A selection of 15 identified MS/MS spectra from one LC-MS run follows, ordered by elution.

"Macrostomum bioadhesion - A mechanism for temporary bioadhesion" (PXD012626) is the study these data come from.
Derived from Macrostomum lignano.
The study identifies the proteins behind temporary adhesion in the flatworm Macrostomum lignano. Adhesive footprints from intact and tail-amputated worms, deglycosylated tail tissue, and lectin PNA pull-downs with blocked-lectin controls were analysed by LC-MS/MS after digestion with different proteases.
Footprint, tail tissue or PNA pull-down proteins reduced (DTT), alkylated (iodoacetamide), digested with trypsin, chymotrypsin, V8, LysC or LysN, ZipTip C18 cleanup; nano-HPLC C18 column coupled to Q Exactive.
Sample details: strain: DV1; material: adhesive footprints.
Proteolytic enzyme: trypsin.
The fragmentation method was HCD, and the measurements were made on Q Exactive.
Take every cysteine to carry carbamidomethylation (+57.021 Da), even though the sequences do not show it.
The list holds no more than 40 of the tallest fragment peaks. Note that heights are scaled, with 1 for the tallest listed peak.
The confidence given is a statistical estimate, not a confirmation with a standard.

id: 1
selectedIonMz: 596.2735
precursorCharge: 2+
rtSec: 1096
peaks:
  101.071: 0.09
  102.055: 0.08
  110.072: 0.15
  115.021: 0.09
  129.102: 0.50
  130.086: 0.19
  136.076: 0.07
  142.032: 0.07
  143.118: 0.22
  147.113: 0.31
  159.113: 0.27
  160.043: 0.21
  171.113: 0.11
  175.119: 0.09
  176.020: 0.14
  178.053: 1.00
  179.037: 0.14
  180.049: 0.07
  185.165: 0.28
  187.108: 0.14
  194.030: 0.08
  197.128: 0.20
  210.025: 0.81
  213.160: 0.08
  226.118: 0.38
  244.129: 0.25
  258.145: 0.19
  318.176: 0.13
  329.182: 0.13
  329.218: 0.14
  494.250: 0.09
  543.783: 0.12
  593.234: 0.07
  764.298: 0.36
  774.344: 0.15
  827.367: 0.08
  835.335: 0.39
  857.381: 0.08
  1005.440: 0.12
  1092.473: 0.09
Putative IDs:
1) VSGLAGNCDGNK - confident
Modifications: only the fixed ones
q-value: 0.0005
Matched peaks: 129.102: y1-H2O | 130.086: y1-NH3 | 147.113: y1 | 159.113: a2 | 187.108: b2 | 226.118: b3-H2O | 244.129: b3 | 258.145: int. SGL | 318.176: y3 | 329.182: int. SGLA | 593.234: y5 | 764.298: y7 | 835.335: y8 | 1005.440: y10 | 1092.473: y11

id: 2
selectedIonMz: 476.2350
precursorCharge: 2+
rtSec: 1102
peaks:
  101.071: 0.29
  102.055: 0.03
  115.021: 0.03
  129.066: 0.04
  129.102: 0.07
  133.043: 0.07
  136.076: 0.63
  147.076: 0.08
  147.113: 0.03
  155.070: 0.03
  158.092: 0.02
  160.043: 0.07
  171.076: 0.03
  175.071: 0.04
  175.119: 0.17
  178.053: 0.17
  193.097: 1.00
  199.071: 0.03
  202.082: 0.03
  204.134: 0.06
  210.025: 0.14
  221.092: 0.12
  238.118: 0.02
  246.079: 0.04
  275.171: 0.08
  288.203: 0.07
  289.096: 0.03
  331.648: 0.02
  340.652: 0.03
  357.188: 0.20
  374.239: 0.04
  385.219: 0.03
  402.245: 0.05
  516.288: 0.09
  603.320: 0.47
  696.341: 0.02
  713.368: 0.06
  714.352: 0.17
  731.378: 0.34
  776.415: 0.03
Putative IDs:
1) GYQSNNLR - confident
Modifications: none
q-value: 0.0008
Matched peaks: 101.071: immonium Q | 136.076: immonium Y | 158.092: y1-NH3 | 175.119: y1 | 193.097: a2 | 202.082: int. SN | 221.092: b2 | 288.203: y2 | 357.188: y6-H2O 2+ | 385.219: y3-NH3 | 402.245: y3 | 516.288: y4 | 603.320: y5 | 713.368: y6-H2O | 714.352: y6-NH3 | 731.378: y6

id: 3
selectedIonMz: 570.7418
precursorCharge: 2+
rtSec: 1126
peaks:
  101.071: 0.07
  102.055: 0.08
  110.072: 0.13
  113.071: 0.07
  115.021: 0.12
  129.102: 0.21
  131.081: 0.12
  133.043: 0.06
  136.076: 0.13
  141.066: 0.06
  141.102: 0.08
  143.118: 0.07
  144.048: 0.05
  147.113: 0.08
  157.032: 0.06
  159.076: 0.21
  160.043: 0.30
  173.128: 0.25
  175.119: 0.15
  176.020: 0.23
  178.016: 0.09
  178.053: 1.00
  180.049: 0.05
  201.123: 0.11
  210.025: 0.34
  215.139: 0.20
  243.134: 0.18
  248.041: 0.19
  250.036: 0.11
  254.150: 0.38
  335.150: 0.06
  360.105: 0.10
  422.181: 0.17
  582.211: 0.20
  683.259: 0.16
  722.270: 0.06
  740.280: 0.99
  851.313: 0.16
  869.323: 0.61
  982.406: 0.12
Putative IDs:
1) ASLEGTCSCR - confident
Modifications: only the fixed ones
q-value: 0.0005
Source protein: VWFA domain-containing protein (BOX15_Mlig022224g1, A0A267GJ37)
Matched peaks: 102.055: immonium E | 131.081: a2 | 133.043: immonium C(cam) | 141.066: b2-H2O | 159.076: b2 | 173.128: int. SL-CO | 175.119: y1 | 201.123: int. SL | 215.139: int. LE-CO | 243.134: int. LE | 254.150: b3-H2O | 335.150: y2 | 422.181: y3 | 582.211: y4 | 683.259: y5 | 722.270: y6-H2O | 740.280: y6 | 851.313: y7-H2O | 869.323: y7 | 982.406: y8

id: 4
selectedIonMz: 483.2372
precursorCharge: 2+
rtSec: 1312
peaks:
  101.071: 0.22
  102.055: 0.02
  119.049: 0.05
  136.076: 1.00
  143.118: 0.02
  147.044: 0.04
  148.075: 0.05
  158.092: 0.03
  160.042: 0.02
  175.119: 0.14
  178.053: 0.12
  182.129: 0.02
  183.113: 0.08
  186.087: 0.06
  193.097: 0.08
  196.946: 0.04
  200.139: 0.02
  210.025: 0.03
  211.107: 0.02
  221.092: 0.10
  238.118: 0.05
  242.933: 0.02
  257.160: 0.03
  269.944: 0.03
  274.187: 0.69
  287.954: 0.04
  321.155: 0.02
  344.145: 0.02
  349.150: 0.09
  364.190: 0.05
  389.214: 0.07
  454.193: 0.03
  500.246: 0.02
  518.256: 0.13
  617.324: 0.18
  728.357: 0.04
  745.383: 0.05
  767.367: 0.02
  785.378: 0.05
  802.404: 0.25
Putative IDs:
1) YGQVEDVR - confident
Modifications: none
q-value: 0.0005
Matched peaks: 101.071: immonium Q | 102.055: immonium E | 136.076: immonium Y | 158.092: y1-NH3 | 175.119: y1 | 186.087: int. GQ | 193.097: a2 | 221.092: b2 | 257.160: y2-NH3 | 274.187: y2 | 321.155: a3 | 344.145: int. VED | 349.150: b3 | 364.190: y6-H2O 2+ | 389.214: y3 | 500.246: y4-H2O | 518.256: y4 | 617.324: y5 | 728.357: y6-NH3 | 745.383: y6 | 785.378: y7-NH3 | 802.404: y7

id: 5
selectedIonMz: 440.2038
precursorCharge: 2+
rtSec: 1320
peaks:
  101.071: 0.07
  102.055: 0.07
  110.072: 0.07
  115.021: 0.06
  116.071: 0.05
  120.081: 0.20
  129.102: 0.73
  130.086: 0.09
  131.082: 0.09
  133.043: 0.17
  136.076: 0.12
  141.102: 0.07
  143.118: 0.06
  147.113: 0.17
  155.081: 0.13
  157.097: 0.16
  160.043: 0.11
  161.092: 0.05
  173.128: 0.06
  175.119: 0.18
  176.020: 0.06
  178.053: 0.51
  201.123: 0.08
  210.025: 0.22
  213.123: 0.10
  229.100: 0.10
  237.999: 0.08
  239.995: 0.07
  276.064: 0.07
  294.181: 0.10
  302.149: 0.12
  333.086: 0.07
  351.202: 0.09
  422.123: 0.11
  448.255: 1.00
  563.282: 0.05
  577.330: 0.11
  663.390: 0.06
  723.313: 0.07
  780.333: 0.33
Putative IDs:
1) VGCDPGFK - confident
Modifications: only the fixed ones
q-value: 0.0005
Matched peaks: 120.081: immonium F | 129.102: a2 | 130.086: y1-NH3 | 133.043: immonium C(cam) | 147.113: y1 | 155.081: int. PG | 157.097: b2 | 276.064: int. CD | 294.181: y2 | 302.149: int. PGF | 333.086: int. GCD | 351.202: y3 | 448.255: y4 | 563.282: y5 | 723.313: y6 | 780.333: y7

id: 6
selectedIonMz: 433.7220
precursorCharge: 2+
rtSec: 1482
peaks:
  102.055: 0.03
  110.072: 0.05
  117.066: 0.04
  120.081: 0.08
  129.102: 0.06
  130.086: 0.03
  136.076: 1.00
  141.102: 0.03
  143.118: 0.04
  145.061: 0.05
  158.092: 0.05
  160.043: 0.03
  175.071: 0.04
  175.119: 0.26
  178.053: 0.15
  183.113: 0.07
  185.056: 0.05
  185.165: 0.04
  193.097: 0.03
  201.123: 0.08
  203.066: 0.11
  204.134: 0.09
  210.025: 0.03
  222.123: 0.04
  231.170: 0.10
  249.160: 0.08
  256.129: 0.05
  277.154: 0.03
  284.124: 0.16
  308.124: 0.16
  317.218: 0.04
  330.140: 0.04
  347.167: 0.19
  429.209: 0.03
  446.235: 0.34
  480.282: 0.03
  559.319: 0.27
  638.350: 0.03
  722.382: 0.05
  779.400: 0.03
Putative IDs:
1) SGYLVGDR - confident
Modifications: none
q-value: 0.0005
Matched peaks: 117.066: a2 | 136.076: immonium Y | 145.061: b2 | 158.092: y1-NH3 | 175.119: y1 | 249.160: int. YL-CO | 277.154: int. YL | 308.124: b3 | 330.140: y3-NH3 | 347.167: y3 | 429.209: y4-NH3 | 446.235: y4 | 559.319: y5 | 722.382: y6 | 779.400: y7

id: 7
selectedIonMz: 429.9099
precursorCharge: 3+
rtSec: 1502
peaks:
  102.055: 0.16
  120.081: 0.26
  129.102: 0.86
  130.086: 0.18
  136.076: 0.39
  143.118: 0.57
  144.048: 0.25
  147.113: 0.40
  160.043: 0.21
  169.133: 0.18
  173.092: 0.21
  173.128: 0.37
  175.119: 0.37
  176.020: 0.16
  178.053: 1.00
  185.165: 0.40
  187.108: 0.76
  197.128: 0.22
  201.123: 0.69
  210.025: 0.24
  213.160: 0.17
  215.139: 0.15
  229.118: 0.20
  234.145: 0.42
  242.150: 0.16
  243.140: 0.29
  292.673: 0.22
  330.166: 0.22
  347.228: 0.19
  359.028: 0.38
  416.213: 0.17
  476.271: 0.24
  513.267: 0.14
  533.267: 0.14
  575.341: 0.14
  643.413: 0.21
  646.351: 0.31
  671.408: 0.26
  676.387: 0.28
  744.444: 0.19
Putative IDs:
1) AEKSPVTVEISK - confident
Modifications: none
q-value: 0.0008
Matched peaks: 102.055: immonium E | 129.102: y1-H2O | 130.086: y1-NH3 | 147.113: y1 | 173.092: a2 | 234.145: y2 | 347.228: y3 | 416.213: b4 | 476.271: y4 | 513.267: b5 | 575.341: y5 | 676.387: y6

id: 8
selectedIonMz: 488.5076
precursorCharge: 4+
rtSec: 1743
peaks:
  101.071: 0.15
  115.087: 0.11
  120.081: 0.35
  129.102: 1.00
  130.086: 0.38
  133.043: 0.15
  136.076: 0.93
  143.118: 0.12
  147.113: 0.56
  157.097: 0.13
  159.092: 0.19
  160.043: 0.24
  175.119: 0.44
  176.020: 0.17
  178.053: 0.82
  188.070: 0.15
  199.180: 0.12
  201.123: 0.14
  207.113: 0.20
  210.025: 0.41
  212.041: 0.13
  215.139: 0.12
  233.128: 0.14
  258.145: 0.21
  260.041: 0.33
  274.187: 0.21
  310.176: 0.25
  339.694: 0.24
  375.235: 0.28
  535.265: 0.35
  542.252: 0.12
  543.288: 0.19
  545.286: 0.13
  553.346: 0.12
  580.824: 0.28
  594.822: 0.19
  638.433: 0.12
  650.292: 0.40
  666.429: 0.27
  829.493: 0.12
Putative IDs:
1) TGRLDKPYTGVIDCTVR - confident
Modifications: only the fixed ones
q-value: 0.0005
Source protein: ADP/ATP translocase (BOX15_Mlig015634g1, A0A267FYQ0)
Matched peaks: 133.043: immonium C(cam) | 136.076: immonium Y | 175.119: y1 | 258.145: int. TGV | 274.187: y2 | 375.235: y3 | 535.265: y4 | 543.288: b5 | 545.286: b10 2+ | 594.822: b11 2+ | 650.292: y5

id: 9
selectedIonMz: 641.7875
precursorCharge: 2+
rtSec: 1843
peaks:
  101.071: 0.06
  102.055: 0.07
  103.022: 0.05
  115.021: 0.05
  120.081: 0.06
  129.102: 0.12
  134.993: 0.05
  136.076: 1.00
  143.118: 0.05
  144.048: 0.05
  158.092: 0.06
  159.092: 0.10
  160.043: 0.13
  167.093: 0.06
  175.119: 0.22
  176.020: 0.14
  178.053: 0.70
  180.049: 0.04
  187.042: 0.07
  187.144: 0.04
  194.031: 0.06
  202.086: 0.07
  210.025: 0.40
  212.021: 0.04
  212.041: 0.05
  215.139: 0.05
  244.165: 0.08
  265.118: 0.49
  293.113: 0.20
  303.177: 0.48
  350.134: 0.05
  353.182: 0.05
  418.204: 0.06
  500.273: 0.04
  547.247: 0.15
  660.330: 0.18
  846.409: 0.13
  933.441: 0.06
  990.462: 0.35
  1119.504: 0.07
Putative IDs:
1) YEGSWIEDQR - confident
Modifications: none
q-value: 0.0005
Matched peaks: 101.071: immonium Q | 102.055: immonium E | 136.076: immonium Y | 158.092: y1-NH3 | 159.092: immonium W | 175.119: y1 | 265.118: a2 | 293.113: b2 | 303.177: y2 | 350.134: b3 | 418.204: y3 | 547.247: y4 | 660.330: y5 | 846.409: y6 | 933.441: y7 | 990.462: y8 | 1119.504: y9

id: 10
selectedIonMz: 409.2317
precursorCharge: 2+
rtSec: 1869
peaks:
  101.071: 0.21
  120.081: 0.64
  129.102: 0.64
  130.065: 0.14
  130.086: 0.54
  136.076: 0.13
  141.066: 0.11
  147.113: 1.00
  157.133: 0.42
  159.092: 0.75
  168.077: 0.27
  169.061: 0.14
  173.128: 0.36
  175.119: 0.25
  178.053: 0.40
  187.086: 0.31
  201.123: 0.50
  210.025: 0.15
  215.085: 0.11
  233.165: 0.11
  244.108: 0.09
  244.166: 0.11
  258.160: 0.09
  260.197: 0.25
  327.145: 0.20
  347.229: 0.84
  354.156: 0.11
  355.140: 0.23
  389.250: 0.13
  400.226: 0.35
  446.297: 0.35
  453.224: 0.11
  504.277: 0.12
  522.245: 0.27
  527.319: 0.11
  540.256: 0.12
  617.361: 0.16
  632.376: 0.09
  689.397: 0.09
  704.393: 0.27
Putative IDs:
1) QGWVSLK - confident
Modifications: none
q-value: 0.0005
Matched peaks: 101.071: a1 | 129.102: y1-H2O | 130.086: y1-NH3 | 147.113: y1 | 159.092: immonium W | 168.077: b2-H2O | 169.061: b2-NH3 | 173.128: int. SL-CO | 201.123: int. SL | 244.108: int. GW | 260.197: y2 | 347.229: y3 | 354.156: b3-H2O | 355.140: b3-NH3 | 400.226: p-H2O 2+ | 446.297: y4 | 453.224: b4-H2O | 540.256: b5-H2O | 632.376: y5 | 689.397: y6

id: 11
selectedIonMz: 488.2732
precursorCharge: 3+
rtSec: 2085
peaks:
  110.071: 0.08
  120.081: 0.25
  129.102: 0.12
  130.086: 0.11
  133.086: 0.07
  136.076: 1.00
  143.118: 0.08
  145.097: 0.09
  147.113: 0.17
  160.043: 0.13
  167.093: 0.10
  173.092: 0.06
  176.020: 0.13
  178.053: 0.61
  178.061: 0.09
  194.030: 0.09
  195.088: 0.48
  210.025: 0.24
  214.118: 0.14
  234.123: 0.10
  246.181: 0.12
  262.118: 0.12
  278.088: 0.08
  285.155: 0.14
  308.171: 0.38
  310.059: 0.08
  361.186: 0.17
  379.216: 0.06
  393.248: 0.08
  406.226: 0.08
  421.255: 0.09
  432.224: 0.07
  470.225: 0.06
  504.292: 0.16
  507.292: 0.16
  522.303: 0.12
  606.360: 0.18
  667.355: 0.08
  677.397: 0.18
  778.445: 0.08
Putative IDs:
1) GHIITYTAVNFVK - confident
Modifications: none
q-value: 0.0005
Matched peaks: 110.071: immonium H | 120.081: immonium F | 129.102: y1-H2O | 130.086: y1-NH3 | 136.076: immonium Y | 145.097: int. TA-CO | 147.113: y1 | 167.093: a2 | 173.092: int. TA | 195.088: b2 | 214.118: int. VN | 234.123: int. NF-CO | 246.181: y2 | 262.118: int. NF | 285.155: int. AVN | 308.171: b3 | 361.186: int. VNF | 393.248: y3 | 421.255: b4 | 432.224: int. AVNF | 504.292: b5-H2O | 507.292: y4 | 522.303: b5 | 606.360: y5 | 667.355: b6-H2O | 677.397: y6 | 778.445: y7

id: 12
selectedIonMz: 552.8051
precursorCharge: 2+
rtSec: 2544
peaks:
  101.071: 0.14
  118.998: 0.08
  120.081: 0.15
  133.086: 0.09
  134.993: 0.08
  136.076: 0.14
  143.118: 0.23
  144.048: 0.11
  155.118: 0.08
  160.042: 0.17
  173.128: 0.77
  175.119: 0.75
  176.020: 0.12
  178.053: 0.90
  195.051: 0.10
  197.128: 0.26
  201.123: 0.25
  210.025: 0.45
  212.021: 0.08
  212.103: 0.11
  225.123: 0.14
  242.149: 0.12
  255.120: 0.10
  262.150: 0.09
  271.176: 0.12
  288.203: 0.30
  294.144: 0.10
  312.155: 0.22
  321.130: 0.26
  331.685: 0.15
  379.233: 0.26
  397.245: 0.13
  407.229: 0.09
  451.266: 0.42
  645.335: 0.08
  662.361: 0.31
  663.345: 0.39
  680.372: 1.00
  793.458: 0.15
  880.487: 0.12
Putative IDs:
1) (pyro)-QLSLQTYIR - confident
Modifications: cyclisation to pyroglutamate on the N-terminus
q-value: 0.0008
Matched peaks: 101.071: immonium Q | 136.076: immonium Y | 173.128: int. LS-CO | 175.119: y1 | 197.128: a2 | 201.123: int. LS | 225.123: b2 | 242.149: int. LQ | 271.176: y2-NH3 | 288.203: y2 | 294.144: b3-H2O | 312.155: b3 | 331.685: y5-H2O 2+ | 407.229: b4-H2O | 451.266: y3 | 662.361: y5-H2O | 663.345: y5-NH3 | 680.372: y5 | 793.458: y6 | 880.487: y7

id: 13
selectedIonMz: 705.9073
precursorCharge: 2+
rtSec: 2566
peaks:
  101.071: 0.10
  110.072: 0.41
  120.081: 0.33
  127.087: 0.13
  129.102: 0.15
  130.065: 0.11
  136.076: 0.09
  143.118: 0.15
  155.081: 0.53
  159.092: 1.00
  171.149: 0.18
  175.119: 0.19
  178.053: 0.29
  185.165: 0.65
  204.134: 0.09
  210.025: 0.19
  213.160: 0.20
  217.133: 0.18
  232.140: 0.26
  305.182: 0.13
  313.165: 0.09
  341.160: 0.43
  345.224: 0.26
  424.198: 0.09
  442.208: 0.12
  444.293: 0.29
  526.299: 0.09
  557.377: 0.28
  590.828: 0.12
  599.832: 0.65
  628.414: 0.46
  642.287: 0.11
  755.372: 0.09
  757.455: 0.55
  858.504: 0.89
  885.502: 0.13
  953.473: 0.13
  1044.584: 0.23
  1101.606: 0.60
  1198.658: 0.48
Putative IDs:
1) LVPGWTEAIVIGR - confident
Modifications: none
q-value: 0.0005
Matched peaks: 127.087: int. PG-CO | 155.081: int. PG | 159.092: immonium W | 175.119: y1 | 185.165: a2 | 213.160: b2 | 232.140: y2 | 341.160: int. PGW | 345.224: y3 | 442.208: int. PGWT | 444.293: y4 | 557.377: y5 | 590.828: y11-H2O 2+ | 599.832: y11 2+ | 628.414: y6 | 642.287: int. PGWTEA | 757.455: y7 | 858.504: y8 | 1044.584: y9 | 1101.606: y10 | 1198.658: y11

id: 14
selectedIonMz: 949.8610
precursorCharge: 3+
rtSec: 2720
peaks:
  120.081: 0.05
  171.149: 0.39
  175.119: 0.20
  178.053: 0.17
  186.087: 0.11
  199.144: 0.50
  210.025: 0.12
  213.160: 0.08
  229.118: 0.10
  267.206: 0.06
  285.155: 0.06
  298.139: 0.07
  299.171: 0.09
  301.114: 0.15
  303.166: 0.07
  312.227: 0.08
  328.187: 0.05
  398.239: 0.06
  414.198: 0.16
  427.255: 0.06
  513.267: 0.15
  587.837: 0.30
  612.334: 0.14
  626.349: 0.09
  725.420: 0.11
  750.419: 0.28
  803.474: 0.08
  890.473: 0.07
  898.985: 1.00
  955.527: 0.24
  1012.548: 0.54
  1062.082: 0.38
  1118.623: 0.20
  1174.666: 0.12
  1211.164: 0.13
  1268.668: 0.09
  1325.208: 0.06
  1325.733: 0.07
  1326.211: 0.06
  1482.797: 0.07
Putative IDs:
1) VVLDGQLVNLPAEPLDSAGRPLGFTIR - fairly confident
Modifications: none
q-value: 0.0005
Matched peaks: 120.081: immonium F | 171.149: a2 | 175.119: y1 | 186.087: int. GQ | 199.144: b2 | 213.160: int. VL | 229.118: int. LD | 298.139: int. PAE | 299.171: int. GQL | 301.114: int. DGQ | 312.227: b3 | 328.187: int. VLD | 398.239: int. GQLV | 414.198: int. LDGQ | 427.255: b4 | 587.837: y11 2+ | 612.334: b6 | 725.420: b7 | 750.419: y14 2+ | 803.474: y7 | 890.473: y17-NH3 2+ | 898.985: y17 2+ | 955.527: y18 2+ | 1012.548: y19 2+ | 1062.082: y20 2+ | 1118.623: y21 2+ | 1174.666: y11 | 1211.164: y23 2+ | 1268.668: y24 2+ | 1325.208: y25 2+ | 1482.797: y14-NH3

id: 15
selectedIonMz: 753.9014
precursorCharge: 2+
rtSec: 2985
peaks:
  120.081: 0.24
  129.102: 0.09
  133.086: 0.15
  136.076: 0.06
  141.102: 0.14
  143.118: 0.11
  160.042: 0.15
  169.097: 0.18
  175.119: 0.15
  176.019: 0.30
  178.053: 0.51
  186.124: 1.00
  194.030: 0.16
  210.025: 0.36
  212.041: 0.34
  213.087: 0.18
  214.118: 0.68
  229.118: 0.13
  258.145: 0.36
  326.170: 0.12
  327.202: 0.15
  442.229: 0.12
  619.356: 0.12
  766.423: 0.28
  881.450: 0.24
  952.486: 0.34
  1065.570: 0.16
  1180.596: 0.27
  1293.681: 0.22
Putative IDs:
1) NVIDLADFSPIFR - confident
Modifications: none
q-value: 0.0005
Matched peaks: 120.081: immonium F | 175.119: y1 | 186.124: a2 | 214.118: b2 | 229.118: int. ID | 327.202: b3 | 442.229: b4 | 619.356: y5 | 766.423: y6 | 881.450: y7 | 952.486: y8 | 1065.570: y9 | 1180.596: y10 | 1293.681: y11